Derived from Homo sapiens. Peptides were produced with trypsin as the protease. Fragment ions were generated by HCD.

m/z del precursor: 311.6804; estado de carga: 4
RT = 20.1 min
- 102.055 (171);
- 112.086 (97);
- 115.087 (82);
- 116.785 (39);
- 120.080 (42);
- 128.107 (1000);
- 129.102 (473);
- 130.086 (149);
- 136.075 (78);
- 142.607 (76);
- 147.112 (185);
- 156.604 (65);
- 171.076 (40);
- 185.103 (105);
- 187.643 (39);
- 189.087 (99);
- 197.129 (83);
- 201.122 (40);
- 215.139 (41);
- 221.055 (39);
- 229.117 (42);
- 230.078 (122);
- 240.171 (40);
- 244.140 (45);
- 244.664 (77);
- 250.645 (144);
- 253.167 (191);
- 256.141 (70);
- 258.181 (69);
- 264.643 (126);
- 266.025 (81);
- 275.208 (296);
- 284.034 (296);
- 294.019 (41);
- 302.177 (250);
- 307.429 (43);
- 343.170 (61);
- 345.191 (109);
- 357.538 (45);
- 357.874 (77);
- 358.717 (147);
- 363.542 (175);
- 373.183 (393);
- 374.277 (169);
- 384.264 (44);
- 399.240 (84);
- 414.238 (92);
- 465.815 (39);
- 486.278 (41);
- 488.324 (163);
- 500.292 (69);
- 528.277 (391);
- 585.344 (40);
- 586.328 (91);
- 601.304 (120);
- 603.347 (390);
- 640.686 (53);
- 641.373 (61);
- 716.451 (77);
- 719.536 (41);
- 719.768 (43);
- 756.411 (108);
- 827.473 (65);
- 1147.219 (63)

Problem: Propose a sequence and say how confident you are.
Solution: [Acetyl]-LRSEIDNVKK
Match confidence: 99%

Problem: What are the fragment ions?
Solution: 102.055 E immonium | 112.086 R-NH3 immonium | 128.107 a1 | 129.102 y1-H2O | 130.086 y1-NH3 | 147.112 y1 | 156.604 b2++ | 187.643 y3++ | 201.122 internal-ID-CO | 229.117 internal-ID | 230.078 internal-DN | 244.140 internal-RS | 244.664 y4++ | 258.181 y2-NH3 | 264.643 b4++ | 275.208 y2 | 302.177 y5++ | 307.429 prec-NH3++++ | 358.717 y6++ | 363.542 y9+++ | 373.183 internal-RSE | 374.277 y3 | 399.240 b3 | 414.238 y7-H2O++ | 488.324 y4 | 528.277 b4 | 585.344 y5-H2O | 586.328 y5-NH3 | 603.347 y5 | 641.373 b5 | 827.473 y7-H2O

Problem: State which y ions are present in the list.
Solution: y1, y2, y3, y4, y5, y6 and y9.